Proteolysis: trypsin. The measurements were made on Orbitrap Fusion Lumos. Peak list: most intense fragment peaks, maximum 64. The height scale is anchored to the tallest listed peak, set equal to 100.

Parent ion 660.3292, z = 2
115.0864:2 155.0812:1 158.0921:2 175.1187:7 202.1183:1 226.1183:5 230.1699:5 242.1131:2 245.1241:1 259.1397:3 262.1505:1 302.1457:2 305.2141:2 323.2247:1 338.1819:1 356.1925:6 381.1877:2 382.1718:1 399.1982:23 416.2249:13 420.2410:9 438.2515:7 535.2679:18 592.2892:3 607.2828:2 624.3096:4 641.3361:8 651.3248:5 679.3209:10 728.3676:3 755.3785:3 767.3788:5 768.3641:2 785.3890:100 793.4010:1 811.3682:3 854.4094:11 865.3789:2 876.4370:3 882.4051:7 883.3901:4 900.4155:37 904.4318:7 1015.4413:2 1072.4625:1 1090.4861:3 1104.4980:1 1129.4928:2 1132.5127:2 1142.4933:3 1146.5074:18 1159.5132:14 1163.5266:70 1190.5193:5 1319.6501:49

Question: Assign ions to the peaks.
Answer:
175.1187 y1
262.1505 y2
416.2249 y4
641.3361 y6
728.3676 y7
785.3890 y8
900.4155 y9
420.2410 b1
535.2679 b2
592.2892 b3
679.3209 b4
904.4318 b6
158.0921 y1-NH3
245.1241 y2-NH3
302.1457 y3-NH3
399.1982 y4-NH3
624.3096 y6-NH3
767.3788 y8-H2O
768.3641 y8-NH3
882.4051 y9-H2O
883.3901 y9-NH3
876.4370 a6
651.3248 p-H2O^2
1319.6501 p
155.0812 internal PG
226.1183 internal PQ
242.1131 internal GSP
305.2141 whole tag

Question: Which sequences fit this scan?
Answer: (tmtpro)-DN(deam)GSPQPGSR - 99%

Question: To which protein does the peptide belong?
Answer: Endoplasmic reticulum transmembrane helix translocase (Atp13a1, Q9EPE9), residues 19 to 28 (other genes whose proteins hold it: 1).

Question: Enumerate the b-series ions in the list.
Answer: b1, b2, b3, b4 and b6.

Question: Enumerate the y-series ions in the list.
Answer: y1, y2, y4, y6, y7, y8 and y9.